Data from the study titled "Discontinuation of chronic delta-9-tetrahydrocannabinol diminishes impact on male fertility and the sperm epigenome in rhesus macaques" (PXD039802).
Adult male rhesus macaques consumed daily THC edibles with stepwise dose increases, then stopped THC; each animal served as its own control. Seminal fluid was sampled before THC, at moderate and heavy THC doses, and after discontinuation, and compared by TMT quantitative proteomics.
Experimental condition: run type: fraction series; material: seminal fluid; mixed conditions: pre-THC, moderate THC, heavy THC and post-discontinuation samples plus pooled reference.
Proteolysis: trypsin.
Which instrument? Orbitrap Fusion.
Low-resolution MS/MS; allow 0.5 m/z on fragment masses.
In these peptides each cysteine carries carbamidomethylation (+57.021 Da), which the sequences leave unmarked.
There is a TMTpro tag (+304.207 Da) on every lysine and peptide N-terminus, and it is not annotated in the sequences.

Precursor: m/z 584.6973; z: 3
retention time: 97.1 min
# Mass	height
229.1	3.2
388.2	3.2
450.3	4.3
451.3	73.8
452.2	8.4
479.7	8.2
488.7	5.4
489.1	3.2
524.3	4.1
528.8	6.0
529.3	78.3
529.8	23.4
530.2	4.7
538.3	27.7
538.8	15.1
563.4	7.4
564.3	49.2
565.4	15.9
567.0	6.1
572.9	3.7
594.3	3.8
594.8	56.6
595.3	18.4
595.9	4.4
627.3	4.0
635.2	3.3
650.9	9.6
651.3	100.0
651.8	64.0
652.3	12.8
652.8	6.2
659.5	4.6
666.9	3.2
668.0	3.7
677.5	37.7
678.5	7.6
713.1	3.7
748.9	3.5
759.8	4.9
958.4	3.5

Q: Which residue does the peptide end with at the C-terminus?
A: K (lysine).

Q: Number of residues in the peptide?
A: Residues: 10.

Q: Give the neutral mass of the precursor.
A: (m/z − 1.00728) × 3 = 1751.070 Da.

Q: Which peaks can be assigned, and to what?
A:
mz,ion
451.3,y1
452.2,y1 isotope
479.7,b6-H2O++
488.7,b6++
529.3,b7-H2O++ or b2-H2O
538.3,b7++
564.3,y2
565.4,y2 isotope
594.8,b8++
650.9,y9-H2O++
651.3,b9++
659.5,y3-H2O
677.5,y3
678.5,y3 isotope
958.4,b6-H2O

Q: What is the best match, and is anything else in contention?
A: ELDLNSVLLK
Confidence in the match: very strong, 99%